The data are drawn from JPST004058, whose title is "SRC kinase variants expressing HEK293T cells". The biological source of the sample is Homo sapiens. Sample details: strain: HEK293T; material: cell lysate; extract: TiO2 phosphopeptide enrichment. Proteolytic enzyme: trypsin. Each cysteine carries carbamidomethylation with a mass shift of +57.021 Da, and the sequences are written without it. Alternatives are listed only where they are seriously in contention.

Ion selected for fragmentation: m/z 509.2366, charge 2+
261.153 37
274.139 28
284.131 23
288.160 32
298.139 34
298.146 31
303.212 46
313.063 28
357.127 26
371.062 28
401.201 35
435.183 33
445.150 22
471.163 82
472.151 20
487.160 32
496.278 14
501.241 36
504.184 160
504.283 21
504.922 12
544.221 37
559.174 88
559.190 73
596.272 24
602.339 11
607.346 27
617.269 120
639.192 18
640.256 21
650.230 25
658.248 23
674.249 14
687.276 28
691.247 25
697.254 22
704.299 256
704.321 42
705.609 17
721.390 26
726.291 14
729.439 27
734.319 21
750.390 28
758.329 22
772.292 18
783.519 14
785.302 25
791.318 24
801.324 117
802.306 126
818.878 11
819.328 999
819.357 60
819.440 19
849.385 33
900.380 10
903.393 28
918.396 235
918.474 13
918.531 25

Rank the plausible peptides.
VVDSLY[Phospho]NK
Est. probability: 99%

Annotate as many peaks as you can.
261.153 = y_2, 401.201 = b_4, 471.163 = int(LY[Phospho]N), 487.160 = y_3-NH3, 496.278 = b_5-H2O, 504.184 = y_3, 559.174 = int(DSLY[Phospho]), 617.269 = y_4, 687.276 = y_5-NH3, 704.299 = y_5, 801.324 = y_6-H2O, 802.306 = y_6-NH3, 819.328 = y_6, 900.380 = y_7-H2O, 918.396 = y_7

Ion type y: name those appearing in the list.
y2, y3, y4, y5, y6 and y7.